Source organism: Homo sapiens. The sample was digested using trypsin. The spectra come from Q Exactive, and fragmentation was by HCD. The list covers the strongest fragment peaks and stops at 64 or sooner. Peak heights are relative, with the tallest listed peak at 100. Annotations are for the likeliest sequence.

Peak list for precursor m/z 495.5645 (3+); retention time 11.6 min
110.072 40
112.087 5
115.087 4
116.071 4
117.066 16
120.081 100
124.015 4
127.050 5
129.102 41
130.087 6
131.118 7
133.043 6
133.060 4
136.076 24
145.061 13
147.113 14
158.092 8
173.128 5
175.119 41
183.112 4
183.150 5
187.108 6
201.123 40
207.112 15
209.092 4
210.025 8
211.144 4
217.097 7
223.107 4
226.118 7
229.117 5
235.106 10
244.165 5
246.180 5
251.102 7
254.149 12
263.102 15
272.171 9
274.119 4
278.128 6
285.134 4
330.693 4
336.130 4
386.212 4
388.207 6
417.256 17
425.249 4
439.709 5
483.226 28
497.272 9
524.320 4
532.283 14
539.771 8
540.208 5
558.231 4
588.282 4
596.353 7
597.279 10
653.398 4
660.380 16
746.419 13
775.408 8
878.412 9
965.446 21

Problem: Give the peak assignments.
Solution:
m/z 175.119: y1
m/z 417.256: y3
m/z 532.283: y4
m/z 660.380: y5
m/z 330.693: y5++
m/z 775.408: y6
m/z 388.207: y6++
m/z 878.412: y7
m/z 439.709: y7++
m/z 965.446: y8
m/z 483.226: y8++
m/z 539.771: y9++
m/z 597.279: y10++
m/z 145.061: b2
m/z 158.092: y1-NH3
m/z 588.282: y10-H2O++
m/z 127.050: b2-H2O
m/z 274.119: b3-H2O
m/z 117.066: a2
m/z 173.128: int IS-CO
m/z 183.112: int IS-H2O
m/z 201.123: int IS
m/z 207.112: int SF-CO
m/z 217.097: int SF-H2O
m/z 229.117: int DI
m/z 235.106: int SF
m/z 263.102: int FD
m/z 112.087: imm R-NH3
m/z 120.081: imm F

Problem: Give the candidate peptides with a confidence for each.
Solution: GSFDISCDKDNKR [very high, 99%]

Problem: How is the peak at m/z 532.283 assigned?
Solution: The peak at m/z 532.283 is assigned to y4, which represents the last 4 residues (DNKR), charge 1+.